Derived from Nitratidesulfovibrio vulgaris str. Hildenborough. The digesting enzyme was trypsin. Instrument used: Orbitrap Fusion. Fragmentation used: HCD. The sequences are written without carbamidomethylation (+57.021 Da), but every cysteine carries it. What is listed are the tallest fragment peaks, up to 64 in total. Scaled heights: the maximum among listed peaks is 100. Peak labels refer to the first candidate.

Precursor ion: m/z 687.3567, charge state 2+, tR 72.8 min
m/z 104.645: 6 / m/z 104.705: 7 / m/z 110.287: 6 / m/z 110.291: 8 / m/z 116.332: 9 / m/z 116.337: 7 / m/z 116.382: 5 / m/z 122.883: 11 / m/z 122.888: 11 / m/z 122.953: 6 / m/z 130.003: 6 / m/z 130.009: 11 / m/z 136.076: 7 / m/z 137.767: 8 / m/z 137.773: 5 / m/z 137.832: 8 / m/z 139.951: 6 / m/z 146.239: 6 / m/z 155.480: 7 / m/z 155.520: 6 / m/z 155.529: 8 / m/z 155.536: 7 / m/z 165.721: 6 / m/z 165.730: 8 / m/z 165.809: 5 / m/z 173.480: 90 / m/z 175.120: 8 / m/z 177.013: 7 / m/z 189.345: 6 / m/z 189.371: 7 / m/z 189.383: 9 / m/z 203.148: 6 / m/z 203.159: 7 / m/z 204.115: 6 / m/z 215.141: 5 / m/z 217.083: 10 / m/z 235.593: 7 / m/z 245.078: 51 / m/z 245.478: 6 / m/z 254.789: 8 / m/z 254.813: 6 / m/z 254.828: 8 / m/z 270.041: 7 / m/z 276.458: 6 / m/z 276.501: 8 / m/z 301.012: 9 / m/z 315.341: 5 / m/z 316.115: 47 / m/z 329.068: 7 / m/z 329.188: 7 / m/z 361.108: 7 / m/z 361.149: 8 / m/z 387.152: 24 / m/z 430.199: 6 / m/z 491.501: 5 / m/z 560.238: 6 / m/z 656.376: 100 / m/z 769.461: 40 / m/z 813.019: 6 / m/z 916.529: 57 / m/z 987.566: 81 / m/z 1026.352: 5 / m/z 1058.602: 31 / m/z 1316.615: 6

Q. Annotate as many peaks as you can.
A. 175.120 is y1 +R, 656.376 is y6, 769.461 is y7 +L, 916.529 is y8 +F, 987.566 is y9 +A, 1058.602 is y10 +A, 245.078 is b2 +DE, 316.115 is b3 +A, 387.152 is b4 +A, 217.083 is a2

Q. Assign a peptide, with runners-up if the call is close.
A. DEAAAFLPAIAER (0.99)

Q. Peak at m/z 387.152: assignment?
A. You are looking at b4 at m/z 387.152, which corresponds to the first 4 residues (DEAA), charge 1+.